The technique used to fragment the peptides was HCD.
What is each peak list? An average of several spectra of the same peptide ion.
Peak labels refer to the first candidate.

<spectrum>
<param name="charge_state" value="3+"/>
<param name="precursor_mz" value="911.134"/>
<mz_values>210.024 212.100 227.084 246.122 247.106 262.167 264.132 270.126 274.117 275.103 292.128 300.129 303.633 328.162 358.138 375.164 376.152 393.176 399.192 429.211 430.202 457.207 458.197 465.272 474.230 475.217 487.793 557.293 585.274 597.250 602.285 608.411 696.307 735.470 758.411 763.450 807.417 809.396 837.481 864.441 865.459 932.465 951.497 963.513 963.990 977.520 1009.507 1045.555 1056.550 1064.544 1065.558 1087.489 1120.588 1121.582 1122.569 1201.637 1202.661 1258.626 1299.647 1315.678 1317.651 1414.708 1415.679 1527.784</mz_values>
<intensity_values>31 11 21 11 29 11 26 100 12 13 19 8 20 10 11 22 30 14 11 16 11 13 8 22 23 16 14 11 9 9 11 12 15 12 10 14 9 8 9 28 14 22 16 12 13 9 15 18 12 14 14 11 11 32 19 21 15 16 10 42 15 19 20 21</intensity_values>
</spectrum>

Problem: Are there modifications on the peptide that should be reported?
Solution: Yes. Modification entry: a SILAC label on K25.

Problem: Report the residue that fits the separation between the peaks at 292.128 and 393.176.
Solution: Gap: 101.048 | Match: threonine (T) | Residue mass: 101.048

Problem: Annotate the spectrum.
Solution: 465.27 = y3 +WQK(+4.03), 807.42 = y7, 864.44 = y8 +G, 977.52 = y9 +I, 1064.54 = y10 +S, 1121.58 = y11 +G, 1258.63 = y12 +H, 1315.68 = y13 +G, 1414.71 = y14 +V, 1527.78 = y15 +I, 963.51 = y19++, 1056.55 = y20++ +W, 1120.59 = y21++ +Q, 292.13 = b2 +QY, 393.18 = b3 +T, 1317.65 = b11, 262.17 = y2-NH3, 274.12 = b2-H2O, 275.10 = b2-NH3, 375.16 = b3-H2O, 376.15 = b3-NH3, 474.23 = b4-H2O, 475.22 = b4-NH3, 602.29 = b5-H2O, 1087.49 = b9-H2O, 1299.65 = b11-H2O, 264.13 = a2, 300.13 = int ANN, 328.16 = int NNV, 399.19 = int ANNV, 458.20 = int GVDW, 865.46 = y8 isotope, 1065.56 = y10 isotope, 1122.57 = y11 isotope

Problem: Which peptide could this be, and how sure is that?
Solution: {"QYTVQWANNVIVGHGSIGAGVDWQK(+4.03)": "99%"}